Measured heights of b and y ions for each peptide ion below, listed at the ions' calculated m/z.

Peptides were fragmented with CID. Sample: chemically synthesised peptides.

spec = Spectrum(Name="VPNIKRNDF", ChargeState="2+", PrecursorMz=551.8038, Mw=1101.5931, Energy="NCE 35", msms=[(197.128, 1, "b2"), (311.171, 3, "b3"), (396.722, 4, "y6^2"), (411.751, 4, "b7^2"), (424.255, 5, "b4"), (453.743, 17, "y7^2"), (469.264, 46, "b8^2"), (502.270, 100, "y8^2"), (679.352, 13, "y5"), (708.452, 1, "b6"), (792.436, 5, "y6"), (906.479, 10, "y7"), (937.521, 2, "b8"), (1003.532, 1, "y8")])

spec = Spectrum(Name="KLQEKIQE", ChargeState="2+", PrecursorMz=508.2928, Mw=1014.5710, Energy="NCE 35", msms=[(242.186, 30, "b2"), (259.153, 25, "y4^2"), (276.119, 18, "y2"), (370.245, 48, "b3"), (370.737, 18, "b6^2"), (387.703, 5, "y6^2"), (389.203, 16, "y3"), (434.766, 45, "b7^2"), (444.245, 59, "y7^2"), (499.287, 86, "b4"), (517.298, 25, "y4"), (627.382, 39, "b5"), (646.341, 39, "y5"), (740.466, 59, "b6"), (774.399, 59, "y6"), (868.525, 7, "b7"), (887.483, 100, "y7")])

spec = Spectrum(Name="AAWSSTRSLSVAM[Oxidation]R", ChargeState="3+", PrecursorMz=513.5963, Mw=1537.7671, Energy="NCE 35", msms=[(175.119, 2, "y1"), (246.634, 5, "y4^2"), (290.150, 9, "y5^2"), (322.154, 6, "y2"), (329.161, 14, "b3"), (346.692, 3, "y6^2"), (380.690, 12, "b7^2"), (390.208, 3, "y7^2"), (393.191, 37, "y3"), (416.193, 12, "b4"), (424.206, 11, "b8^2"), (468.258, 11, "y8^2"), (480.749, 35, "b9^2"), (492.260, 25, "y4"), (503.225, 5, "b5"), (524.265, 12, "b10^2"), (562.298, 23, "y10^2"), (573.799, 11, "b11^2"), (579.292, 100, "y5"), (604.273, 2, "b6"), (605.814, 74, "y11^2"), (609.317, 3, "b12^2"), (682.835, 3, "b13^2"), (692.376, 3, "y6"), (698.854, 97, "y12^2"), (734.372, 5, "y13^2"), (760.374, 2, "b7"), (779.408, 8, "y7"), (847.406, 8, "b8"), (960.490, 8, "b9")])

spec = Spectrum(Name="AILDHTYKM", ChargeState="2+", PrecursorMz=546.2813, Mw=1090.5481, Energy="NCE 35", msms=[(185.128, 14, "b2"), (278.153, 17, "y2"), (298.213, 5, "b3"), (326.177, 1, "b6^2"), (340.165, 6, "y5^2"), (397.679, 10, "y6^2"), (407.708, 13, "b7^2"), (413.239, 11, "b4"), (441.217, 16, "y3"), (454.221, 100, "y7^2"), (471.756, 52, "b8^2"), (510.763, 17, "y8^2"), (550.298, 2, "b5"), (651.346, 14, "b6"), (679.323, 23, "y5"), (794.350, 29, "y6"), (814.409, 74, "b7"), (907.434, 57, "y7"), (942.504, 21, "b8")])

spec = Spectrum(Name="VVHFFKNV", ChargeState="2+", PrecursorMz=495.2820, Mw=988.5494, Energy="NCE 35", msms=[(199.144, 2, "b2"), (232.129, 4, "y2"), (336.203, 17, "b3"), (360.224, 2, "y3"), (379.721, 7, "b6^2"), (396.214, 100, "y6^2"), (436.742, 12, "b7^2"), (445.748, 11, "y7^2"), (483.271, 6, "b4"), (507.293, 5, "y4"), (630.340, 4, "b5"), (654.361, 17, "y5"), (758.435, 10, "b6"), (791.420, 8, "y6")])

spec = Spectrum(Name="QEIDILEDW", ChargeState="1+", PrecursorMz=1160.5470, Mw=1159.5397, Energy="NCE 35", msms=[(371.193, 7, "b3"), (449.167, 2, "y3"), (486.219, 20, "b4"), (562.251, 17, "y4"), (599.304, 49, "b5"), (675.335, 7, "y5"), (712.388, 36, "b6"), (790.362, 10, "y6"), (841.430, 46, "b7"), (903.446, 11, "y7"), (956.457, 100, "b8")])

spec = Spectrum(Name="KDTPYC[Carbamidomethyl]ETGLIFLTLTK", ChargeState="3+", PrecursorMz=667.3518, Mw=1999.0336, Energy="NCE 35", msms=[(248.160, 6, "y2"), (345.177, 4, "b3"), (361.245, 14, "y3"), (361.726, 3, "y6^2"), (418.268, 15, "y7^2"), (442.230, 1, "b4"), (462.292, 38, "y4"), (474.810, 3, "y8^2"), (498.211, 6, "b8^2"), (503.321, 5, "y9^2"), (526.721, 3, "b9^2"), (553.845, 2, "y10^2"), (575.376, 30, "y5"), (583.263, 51, "b10^2"), (605.293, 6, "b5"), (618.366, 3, "y11^2"), (639.805, 100, "b11^2"), (698.381, 3, "y12^2"), (713.340, 27, "b12^2"), (722.445, 80, "y6"), (765.324, 14, "b6"), (769.882, 50, "b13^2"), (779.913, 1, "y13^2"), (820.405, 28, "b14^2"), (835.529, 37, "y7"), (876.948, 21, "b15^2"), (878.963, 6, "y15^2"), (894.366, 4, "b7"), (927.471, 30, "b16^2"), (936.477, 2, "y16^2"), (948.613, 4, "y8"), (995.414, 3, "b8"), (1005.634, 8, "y9"), (1052.435, 5, "b9"), (1106.682, 3, "y10"), (1165.519, 14, "b10"), (1278.604, 3, "b11")])

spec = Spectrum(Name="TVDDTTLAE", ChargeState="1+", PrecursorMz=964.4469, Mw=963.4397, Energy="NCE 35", msms=[(332.182, 4, "y3"), (431.177, 9, "b4"), (433.229, 4, "y4"), (532.225, 9, "b5"), (534.277, 4, "y5"), (633.273, 15, "b6"), (746.357, 81, "b7"), (764.331, 9, "y7"), (817.394, 100, "b8")])

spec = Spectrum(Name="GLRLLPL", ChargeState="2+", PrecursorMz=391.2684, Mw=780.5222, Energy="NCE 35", msms=[(229.155, 89, "y2"), (325.721, 27, "b6^2"), (327.214, 2, "b3"), (342.239, 2, "y3"), (440.298, 2, "b4"), (553.382, 100, "b5"), (611.424, 1, "y5")])

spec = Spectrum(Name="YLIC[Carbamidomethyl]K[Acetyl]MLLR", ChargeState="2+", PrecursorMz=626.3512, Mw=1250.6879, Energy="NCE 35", msms=[(277.155, 38, "b2"), (288.203, 26, "y2"), (390.239, 8, "b3"), (401.287, 17, "y3"), (431.736, 10, "y6^2"), (488.278, 100, "y7^2"), (532.328, 22, "y4"), (544.820, 7, "y8^2"), (550.269, 5, "b4"), (702.433, 31, "y5"), (720.375, 8, "b5"), (851.415, 13, "b6"), (862.464, 91, "y6"), (964.499, 26, "b7"), (975.548, 83, "y7"), (1077.583, 19, "b8"), (1088.632, 2, "y8")])

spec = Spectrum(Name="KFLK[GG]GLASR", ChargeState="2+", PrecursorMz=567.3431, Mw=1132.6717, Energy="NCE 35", msms=[(175.119, 3, "y1"), (262.151, 6, "y2"), (276.171, 6, "b2"), (333.188, 12, "y3"), (373.219, 7, "y6^2"), (389.255, 5, "b3"), (401.253, 3, "b6^2"), (429.761, 11, "y7^2"), (446.272, 10, "y4"), (503.294, 100, "y5"), (631.393, 17, "b4"), (688.414, 3, "b5"), (745.432, 27, "y6"), (801.498, 7, "b6"), (858.516, 43, "y7"), (872.535, 7, "b7"), (959.567, 3, "b8"), (1005.584, 50, "y8")])

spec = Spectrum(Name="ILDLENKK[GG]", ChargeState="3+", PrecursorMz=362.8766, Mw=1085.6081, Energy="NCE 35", msms=[(227.175, 23, "b2"), (252.150, 3, "y3^2"), (261.156, 3, "y1"), (316.672, 2, "y4^2"), (342.202, 5, "b3"), (373.214, 6, "y5^2"), (389.251, 2, "y2"), (413.737, 1, "b7^2"), (430.727, 100, "y6^2"), (455.286, 2, "b4"), (487.269, 86, "y7^2"), (503.294, 11, "y3"), (584.329, 2, "b5"), (632.336, 18, "y4"), (745.420, 2, "y5")])

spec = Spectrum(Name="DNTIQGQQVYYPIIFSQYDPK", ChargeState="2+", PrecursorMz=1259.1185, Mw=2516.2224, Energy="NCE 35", msms=[(444.209, 2, "b4"), (522.256, 2, "y4"), (604.322, 2, "y10^2"), (650.314, 1, "y5"), (685.853, 2, "y11^2"), (737.346, 16, "y6"), (757.348, 2, "b7"), (884.415, 30, "y7"), (885.406, 25, "b8"), (944.978, 2, "y15^2"), (984.474, 18, "b9"), (997.499, 24, "y8"), (1037.518, 22, "y17^2"), (1094.060, 9, "y18^2"), (1110.583, 3, "y9"), (1144.583, 5, "y19^2"), (1147.538, 25, "b10"), (1201.605, 9, "y20^2"), (1207.636, 100, "y10"), (1310.601, 31, "b11"), (1370.699, 53, "y11"), (1520.738, 6, "b13"), (1533.762, 31, "y12"), (1632.831, 10, "y13"), (1633.822, 33, "b14"), (1760.889, 2, "y14"), (1780.891, 3, "b15"), (1867.922, 2, "b16"), (1945.969, 3, "y16")])